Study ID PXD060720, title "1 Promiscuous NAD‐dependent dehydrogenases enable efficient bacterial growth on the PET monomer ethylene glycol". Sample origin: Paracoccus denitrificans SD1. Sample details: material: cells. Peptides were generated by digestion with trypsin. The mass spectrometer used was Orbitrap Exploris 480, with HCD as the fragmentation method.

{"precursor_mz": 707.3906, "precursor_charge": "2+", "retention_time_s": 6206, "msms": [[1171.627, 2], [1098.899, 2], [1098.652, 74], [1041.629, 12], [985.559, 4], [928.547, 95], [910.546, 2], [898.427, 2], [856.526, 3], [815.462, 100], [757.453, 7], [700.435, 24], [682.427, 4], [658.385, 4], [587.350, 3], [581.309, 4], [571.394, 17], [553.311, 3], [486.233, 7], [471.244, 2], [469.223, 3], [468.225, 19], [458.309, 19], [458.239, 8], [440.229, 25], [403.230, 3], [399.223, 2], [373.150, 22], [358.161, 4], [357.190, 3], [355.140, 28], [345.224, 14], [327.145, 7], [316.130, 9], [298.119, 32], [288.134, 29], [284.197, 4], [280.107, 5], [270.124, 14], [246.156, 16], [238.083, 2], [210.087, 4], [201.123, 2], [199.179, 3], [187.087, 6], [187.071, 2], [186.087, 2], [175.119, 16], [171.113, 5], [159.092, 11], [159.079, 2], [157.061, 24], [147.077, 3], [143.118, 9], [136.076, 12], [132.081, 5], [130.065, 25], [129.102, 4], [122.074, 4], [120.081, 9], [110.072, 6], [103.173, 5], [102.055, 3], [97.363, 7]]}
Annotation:
* 815.462 = y7
* 928.547 = y8
* 1098.652 = y10
* 298.119 = b2-H2O
* 288.134 = a2
* 355.140 = b3-H2O
* 700.435 = y6
* 373.150 = b3
* 458.309 = y4
* 468.225 = b4-H2O
* 571.394 = y5
* 246.156 = y2
* 175.119 = y1
* 345.224 = y3
* 1041.629 = y9
* 159.092 = immonium W
* 316.130 = b2
* 143.118 = GL-CO internal
* 458.239 = a4
* 486.233 = b4
* 171.113 = GL internal
* 358.161 = IDE internal
* 581.309 = b5-H2O
* 284.197 = GLI internal
* 682.427 = y6-H2O
* 102.055 = a1
* 357.190 = WGL internal
* 399.223 = GLID internal
* 471.244 = LIDE internal
Suggested sequence: EWGLIDEILVAR
How sure: almost certain, 99%
Modifications: none
Molecular formula: C65H104N16O19
Calculated mass: 1412.7664 Da
Precursor mass error: +0.2 ppm
Explained intensity: 73%
Bond coverage: 10 of 11
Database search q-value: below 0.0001
Organism: Paracoccus denitrificans